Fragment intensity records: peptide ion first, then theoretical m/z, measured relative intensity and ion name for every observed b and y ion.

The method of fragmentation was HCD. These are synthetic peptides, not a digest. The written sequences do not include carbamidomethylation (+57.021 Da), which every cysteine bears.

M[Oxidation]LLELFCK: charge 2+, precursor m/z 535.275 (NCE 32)
- 147.113, 0.190 "y(1)"
- 261.127, 0.720 "b(2)"
- 307.143, 0.940 "y(2)"
- 374.211, 0.440 "b(3)"
- 405.215, 0.020 "y(6)^2+"
- 454.212, 0.690 "y(3)"
- 567.296, 0.510 "y(4)"
- 616.337, 0.030 "b(5)"
- 696.339, 0.690 "y(5)"
- 809.423, 1.000 "y(6)"
- 922.507, 0.160 "y(7)"

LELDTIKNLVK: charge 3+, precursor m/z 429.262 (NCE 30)
- 147.113, 0.906 "y(1)"
- 243.134, 0.516 "b(2)"
- 246.181, 0.188 "y(2)"
- 359.265, 0.047 "y(3)"
- 408.271, 0.422 "y(7)^2+"
- 465.785, 0.453 "y(8)^2+"
- 473.308, 0.219 "y(4)"
- 522.327, 1.000 "y(9)^2+"
- 572.293, 0.078 "b(5)"
- 586.848, 0.828 "y(10)^2+"
- 601.403, 0.469 "y(5)"
- 685.377, 0.156 "b(6)"
- 714.487, 0.219 "y(6)"
- 815.535, 0.234 "y(7)"
- 927.515, 0.141 "b(8)"
- 930.562, 0.438 "y(8)"

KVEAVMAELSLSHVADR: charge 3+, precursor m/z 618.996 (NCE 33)
- 175.119, 0.461 "y(1)"
- 228.171, 0.132 "b(2)"
- 290.146, 0.077 "y(2)"
- 299.159, 0.231 "y(5)^2+"
- 342.675, 0.209 "y(6)^2+"
- 357.213, 0.033 "b(3)"
- 361.183, 0.341 "y(3)"
- 399.217, 0.165 "y(7)^2+"
- 428.250, 0.044 "b(4)"
- 429.723, 0.033 "b(8)^2+"
- 442.733, 0.154 "y(8)^2+"
- 460.251, 0.450 "y(4)"
- 486.265, 0.033 "b(9)^2+"
- 499.275, 0.121 "y(9)^2+"
- 527.319, 0.231 "b(5)"
- 563.796, 0.077 "y(10)^2+"
- 597.310, 0.527 "y(5)"
- 599.315, 0.187 "y(11)^2+"
- 658.359, 0.165 "b(6)"
- 664.835, 0.264 "y(12)^2+"
- 684.342, 0.967 "y(6)"
- 714.369, 0.154 "y(13)^2+"
- 729.396, 0.209 "b(7)"
- 749.888, 0.088 "y(14)^2+"
- 797.426, 0.483 "y(7)"
- 814.409, 0.198 "y(15)^2+"
- 858.439, 0.374 "b(8)"
- 863.943, 0.033 "y(16)^2+"
- 884.458, 1.000 "y(8)"
- 971.523, 0.088 "b(9)"
- 997.543, 0.428 "y(9)"
- 1058.555, 0.088 "b(10)"
- 1126.585, 0.286 "y(10)"
- 1197.622, 0.363 "y(11)"
- 1328.663, 0.297 "y(12)"

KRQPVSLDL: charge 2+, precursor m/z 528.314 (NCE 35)
- 132.102, 0.240 "y(1)"
- 247.129, 0.580 "y(2)"
- 255.661, 0.030 "b(4)^2+"
- 285.203, 0.100 "b(2)"
- 305.195, 0.130 "b(5)^2+"
- 348.711, 0.200 "b(6)^2+"
- 360.213, 0.030 "y(3)"
- 405.253, 0.260 "b(7)^2+"
- 413.262, 0.150 "b(3)"
- 447.245, 0.020 "y(4)"
- 462.767, 1.000 "b(8)^2+"
- 510.315, 0.050 "b(4)"
- 609.383, 0.530 "b(5)"
- 643.366, 0.030 "y(6)"
- 696.415, 0.290 "b(6)"
- 809.499, 0.280 "b(7)"
- 924.526, 0.380 "b(8)"
- 927.526, 0.050 "y(8)"

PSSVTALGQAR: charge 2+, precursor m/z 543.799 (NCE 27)
- 175.119, 0.030 "y(1)"
- 185.092, 0.280 "b(2)"
- 246.156, 0.030 "y(2)"
- 272.124, 0.180 "b(3)"
- 358.706, 0.020 "y(7)^2+"
- 371.193, 0.190 "b(4)"
- 374.215, 0.030 "y(3)"
- 431.236, 0.400 "y(4)"
- 472.240, 0.080 "b(5)"
- 543.277, 0.070 "b(6)"
- 615.357, 0.430 "y(6)"
- 656.361, 0.060 "b(7)"
- 716.405, 1.000 "y(7)"
- 815.473, 0.210 "y(8)"
- 902.505, 0.570 "y(9)"
- 989.537, 0.450 "y(10)"

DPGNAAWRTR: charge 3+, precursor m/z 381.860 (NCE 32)
- 175.119, 0.110 "y(1)"
- 213.087, 0.030 "b(2)"
- 216.638, 0.020 "y(3)^2+"
- 276.167, 0.050 "y(2)"
- 309.677, 0.180 "y(4)^2+"
- 345.196, 0.110 "y(5)^2+"
- 380.714, 0.120 "y(6)^2+"
- 437.736, 0.210 "y(7)^2+"
- 466.246, 1.000 "y(8)^2+"
- 514.773, 0.090 "y(9)^2+"
- 618.347, 0.020 "y(4)"
- 689.384, 0.020 "y(5)"

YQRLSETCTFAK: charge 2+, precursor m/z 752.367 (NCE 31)
- 147.113, 0.880 "y(1)"
- 218.150, 1.000 "y(2)"
- 292.129, 0.180 "b(2)"
- 365.218, 0.550 "y(3)"
- 439.722, 0.150 "b(7)^2+"
- 448.230, 0.300 "b(3)"
- 466.266, 0.190 "y(4)"
- 519.737, 0.080 "b(8)^2+"
- 570.261, 0.210 "b(9)^2+"
- 626.297, 0.130 "y(5)"
- 643.795, 0.050 "b(10)^2+"
- 648.346, 0.160 "b(5)"
- 670.835, 0.070 "y(11)^2+"
- 679.314, 0.040 "b(11)^2+"
- 727.344, 0.240 "y(6)"
- 777.389, 0.440 "b(6)"
- 856.387, 0.050 "y(7)"
- 878.437, 0.340 "b(7)"
- 943.419, 0.200 "y(8)"
- 1038.467, 0.330 "b(8)"
- 1056.503, 0.260 "y(9)"
- 1139.515, 0.730 "b(9)"
- 1286.583, 0.600 "b(10)"
- 1357.620, 0.650 "b(11)"

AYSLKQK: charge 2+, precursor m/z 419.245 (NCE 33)
- 147.113, 0.157 "y(1)"
- 235.108, 0.186 "b(2)"
- 275.171, 0.257 "y(2)"
- 302.195, 0.114 "y(5)^2+"
- 322.140, 0.071 "b(3)"
- 383.727, 0.214 "y(6)^2+"
- 403.266, 0.271 "y(3)"
- 516.350, 0.157 "y(4)"
- 603.382, 1.000 "y(5)"
- 691.377, 0.029 "b(6)"
- 766.446, 0.143 "y(6)"

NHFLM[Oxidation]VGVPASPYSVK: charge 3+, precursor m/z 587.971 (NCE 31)
- 147.113, 0.070 "y(1)"
- 246.181, 0.010 "y(2)"
- 252.109, 0.080 "b(2)"
- 330.152, 0.310 "b(5)^2+"
- 333.213, 0.030 "y(3)"
- 376.203, 0.120 "y(7)^2+"
- 379.686, 0.070 "b(6)^2+"
- 399.178, 0.120 "b(3)"
- 408.197, 0.180 "b(7)^2+"
- 424.729, 0.640 "y(8)^2+"
- 512.262, 0.180 "b(4)"
- 593.329, 0.210 "y(5)"
- 659.297, 0.350 "b(5)"
- 680.361, 0.230 "y(6)"
- 751.398, 0.240 "y(7)"
- 758.365, 0.100 "b(6)"
- 815.387, 0.460 "b(7)"
- 848.451, 1.000 "y(8)"
- 914.455, 0.140 "b(8)"
- 947.520, 0.030 "y(9)"

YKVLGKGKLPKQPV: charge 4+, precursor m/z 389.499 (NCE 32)
- 118.086, 0.233 "y(1)"
- 215.139, 1.000 "y(2)"
- 284.676, 0.233 "y(5)^2+"
- 292.166, 0.535 "b(2)"
- 329.883, 0.093 "b(9)^3+"
- 343.198, 0.140 "y(3)"
- 345.221, 0.047 "b(6)^2+"
- 391.234, 0.349 "b(3)"
- 404.932, 0.233 "b(11)^3+"
- 405.266, 0.140 "y(7)^2+"
- 421.943, 0.047 "y(12)^3+"
- 437.779, 0.116 "b(8)^2+"
- 447.619, 0.442 "b(12)^3+"
- 464.641, 0.023 "y(13)^3+"
- 471.293, 0.070 "y(4)"
- 479.970, 0.023 "b(13)^3+"
- 494.321, 0.093 "b(9)^2+"
- 504.318, 0.070 "b(4)"
- 542.847, 0.023 "b(10)^2+"
- 561.340, 0.047 "b(5)"
- 568.345, 0.279 "y(5)"
- 582.877, 0.093 "y(11)^2+"
- 606.895, 0.302 "b(11)^2+"
- 670.924, 0.047 "b(12)^2+"
- 681.429, 0.023 "y(6)"
- 987.635, 0.070 "b(9)"

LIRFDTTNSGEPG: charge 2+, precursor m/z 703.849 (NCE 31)
- 173.092, 1.000 "y(2)"
- 383.277, 0.020 "b(3)"
- 481.259, 0.010 "b(8)^2+"
- 524.775, 0.020 "b(9)^2+"
- 645.372, 0.040 "b(5)"
- 746.420, 0.020 "b(6)"
- 847.467, 0.040 "b(7)"
- 961.510, 0.040 "b(8)"
- 1048.542, 0.030 "b(9)"
- 1105.564, 0.070 "b(10)"
- 1234.606, 0.600 "b(11)"

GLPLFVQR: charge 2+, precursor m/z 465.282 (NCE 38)
- 171.113, 0.030 "b(2)"
- 175.119, 0.190 "y(1)"
- 268.166, 0.010 "b(3)"
- 303.178, 0.060 "y(2)"
- 380.229, 0.060 "y(6)^2+"
- 402.246, 0.180 "y(3)"
- 549.314, 1.000 "y(4)"
- 662.398, 0.610 "y(5)"
- 759.451, 0.410 "y(6)"

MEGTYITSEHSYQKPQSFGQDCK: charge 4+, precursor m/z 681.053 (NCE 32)
- 147.113, 0.145 "y(1)"
- 261.090, 0.790 "b(2)"
- 304.129, 0.619 "y(5)^2+"
- 307.143, 1.000 "y(2)"
- 318.112, 0.171 "b(3)"
- 419.159, 0.053 "b(4)"
- 422.170, 0.132 "y(3)"
- 533.735, 0.368 "y(9)^2+"
- 550.229, 0.039 "y(4)"
- 570.595, 0.079 "y(14)^3+"
- 597.782, 0.092 "y(10)^2+"
- 607.250, 0.263 "y(5)"
- 642.620, 0.053 "y(16)^3+"
- 676.302, 0.329 "y(17)^3+"
- 713.997, 0.171 "y(18)^3+"
- 743.343, 0.092 "y(12)^2+"
- 754.319, 0.171 "y(6)"
- 768.351, 0.224 "y(19)^3+"
- 786.859, 0.224 "y(13)^2+"
- 802.034, 0.053 "y(20)^3+"
- 821.041, 0.263 "y(21)^3+"
- 841.351, 0.355 "y(7)"
- 855.389, 0.329 "y(14)^2+"
- 864.055, 0.079 "y(22)^3+"
- 919.910, 0.118 "y(15)^2+"
- 963.426, 0.355 "y(16)^2+"
- 969.409, 0.092 "y(8)"
- 1013.950, 0.737 "y(17)^2+"
- 1066.462, 0.947 "y(9)"
- 1070.492, 0.303 "y(18)^2+"
- 1152.024, 0.053 "y(19)^2+"
- 1194.557, 0.171 "y(10)"
- 1322.616, 0.053 "y(11)"
- 1485.679, 0.066 "y(12)"
- 1572.711, 0.066 "y(13)"

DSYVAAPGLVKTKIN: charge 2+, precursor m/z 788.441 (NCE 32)
- 133.061, 0.020 "y(1)"
- 203.066, 0.050 "b(2)"
- 246.145, 0.040 "y(2)"
- 366.130, 0.670 "b(3)"
- 374.240, 0.050 "y(3)"
- 436.782, 0.020 "y(8)^2+"
- 465.198, 0.400 "b(4)"
- 475.287, 0.060 "y(4)"
- 485.308, 0.250 "y(9)^2+"
- 520.827, 0.090 "y(10)^2+"
- 536.235, 0.330 "b(5)"
- 556.345, 0.050 "y(11)^2+"
- 603.382, 0.200 "y(5)"
- 605.880, 0.040 "y(12)^2+"
- 607.272, 0.130 "b(6)"
- 687.411, 0.020 "y(13)^2+"
- 702.451, 0.090 "y(6)"
- 722.414, 0.040 "b(14)^2+"
- 815.535, 0.020 "y(7)"
- 872.556, 0.050 "y(8)"
- 969.609, 1.000 "y(9)"
- 1040.646, 0.270 "y(10)"
- 1111.683, 0.360 "y(11)"
- 1202.642, 0.020 "b(12)"
- 1210.752, 0.070 "y(12)"
- 1330.737, 0.020 "b(13)"